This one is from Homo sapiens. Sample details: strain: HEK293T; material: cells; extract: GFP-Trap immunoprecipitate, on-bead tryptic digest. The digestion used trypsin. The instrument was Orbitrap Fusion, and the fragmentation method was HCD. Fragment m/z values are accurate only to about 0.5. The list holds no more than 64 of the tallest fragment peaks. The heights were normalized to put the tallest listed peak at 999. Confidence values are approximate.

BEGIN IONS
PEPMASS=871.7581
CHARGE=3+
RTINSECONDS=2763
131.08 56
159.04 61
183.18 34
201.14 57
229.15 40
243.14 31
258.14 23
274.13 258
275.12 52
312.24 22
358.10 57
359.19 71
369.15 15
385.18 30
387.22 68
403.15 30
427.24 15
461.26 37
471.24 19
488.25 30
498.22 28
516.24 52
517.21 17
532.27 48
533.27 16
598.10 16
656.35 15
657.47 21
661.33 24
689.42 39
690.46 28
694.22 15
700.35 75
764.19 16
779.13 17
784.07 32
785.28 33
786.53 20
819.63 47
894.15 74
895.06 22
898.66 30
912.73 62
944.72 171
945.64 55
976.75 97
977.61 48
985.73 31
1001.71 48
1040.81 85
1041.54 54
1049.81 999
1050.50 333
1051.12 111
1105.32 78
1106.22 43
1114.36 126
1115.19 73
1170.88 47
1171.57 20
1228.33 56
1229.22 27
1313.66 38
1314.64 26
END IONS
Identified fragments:
- 461.26: y3 +WQK
- 532.27: y4 +A
- 661.33: y5 +E
- 1313.66: y10
- 657.47: y10^2
- 894.15: y14^2
- 944.72: y15^2 +T
- 1049.81: y17^2 +PI
- 1114.36: y18^2 +E
- 1228.33: y20^2 +DL
- 274.13: b3 +SAD
- 387.22: b4 +L
- 516.24: b5 +E
- 1171.57: b11
- 976.75: b17^2
- 1041.54: b18^2 +E
- 258.14: y2-NH3
- 498.22: b5-H2O
- 131.08: a2
- 359.19: a4
- 488.25: a5
- 517.21: b5 isotope
- 533.27: y4 isotope
- 1314.64: y10 isotope
Putative peptide: SADLEPITSQEEPVRYHEAWQK - very high, 99%
Elemental formula: C115H173N31O39; Calculated monoisotopic mass: 2612.2507 Da; Precursor mass error: +0.7 ppm; Explained intensity: 56%; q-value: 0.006; From protein: CTP synthase 1 (CTPS1, P17812); Protein positions: 339-360; Measured neutral mass: 2612.252 Da; Residues whose order the peaks leave open: S1-A2, P6-I7, S9-E11, P13-H17, W20-K22